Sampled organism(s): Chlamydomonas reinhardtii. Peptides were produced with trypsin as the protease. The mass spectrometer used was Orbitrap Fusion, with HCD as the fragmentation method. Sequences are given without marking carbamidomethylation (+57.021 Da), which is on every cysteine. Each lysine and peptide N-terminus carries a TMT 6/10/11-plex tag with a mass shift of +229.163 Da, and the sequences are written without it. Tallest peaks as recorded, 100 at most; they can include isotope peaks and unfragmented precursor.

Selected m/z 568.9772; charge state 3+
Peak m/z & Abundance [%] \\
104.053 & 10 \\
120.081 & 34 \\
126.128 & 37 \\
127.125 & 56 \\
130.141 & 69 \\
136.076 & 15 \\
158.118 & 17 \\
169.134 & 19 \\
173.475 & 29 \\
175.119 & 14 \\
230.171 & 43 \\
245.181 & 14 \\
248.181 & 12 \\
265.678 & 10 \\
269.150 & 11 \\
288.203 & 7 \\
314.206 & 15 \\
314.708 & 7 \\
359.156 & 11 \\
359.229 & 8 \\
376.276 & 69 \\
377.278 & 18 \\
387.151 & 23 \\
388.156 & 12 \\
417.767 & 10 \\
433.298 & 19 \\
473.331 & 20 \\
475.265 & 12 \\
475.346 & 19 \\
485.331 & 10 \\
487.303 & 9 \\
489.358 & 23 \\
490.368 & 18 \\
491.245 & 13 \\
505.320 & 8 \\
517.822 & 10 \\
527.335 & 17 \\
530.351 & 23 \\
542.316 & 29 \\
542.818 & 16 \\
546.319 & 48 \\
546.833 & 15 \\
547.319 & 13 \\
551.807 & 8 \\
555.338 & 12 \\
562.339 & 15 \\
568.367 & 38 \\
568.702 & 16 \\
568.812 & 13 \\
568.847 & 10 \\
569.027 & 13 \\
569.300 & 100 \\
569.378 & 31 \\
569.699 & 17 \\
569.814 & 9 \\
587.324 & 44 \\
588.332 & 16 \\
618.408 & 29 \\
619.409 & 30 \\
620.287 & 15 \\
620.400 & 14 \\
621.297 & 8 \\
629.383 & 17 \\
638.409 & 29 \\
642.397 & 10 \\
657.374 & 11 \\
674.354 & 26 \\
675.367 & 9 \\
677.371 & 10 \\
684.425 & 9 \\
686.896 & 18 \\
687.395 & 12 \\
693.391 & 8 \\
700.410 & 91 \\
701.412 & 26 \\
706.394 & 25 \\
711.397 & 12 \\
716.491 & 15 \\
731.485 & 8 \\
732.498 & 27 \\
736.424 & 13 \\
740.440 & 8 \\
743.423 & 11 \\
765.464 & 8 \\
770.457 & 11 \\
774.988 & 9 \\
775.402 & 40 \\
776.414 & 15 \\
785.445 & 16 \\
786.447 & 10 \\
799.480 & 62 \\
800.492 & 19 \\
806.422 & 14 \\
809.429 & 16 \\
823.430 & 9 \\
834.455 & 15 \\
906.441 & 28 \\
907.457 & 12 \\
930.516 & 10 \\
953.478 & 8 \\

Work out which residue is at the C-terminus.
Arginine (R)

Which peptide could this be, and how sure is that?
DIELVMTQANVSR (confidence 99%)

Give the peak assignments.
104.05: immonium M | 126.13: reporter ion | 127.13: reporter ion | 130.14: reporter ion | 175.12: y1 | 230.17: whole tag | 475.27: y4 | 587.32: b3 | 588.33: b3 13C | 674.35: y6 | 700.41: b4 | 701.41: b4 13C | 775.40: y7 | 799.48: b5 | 906.44: y8 | 930.52: b6

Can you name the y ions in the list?
y1, y4, y6, y7 and y8.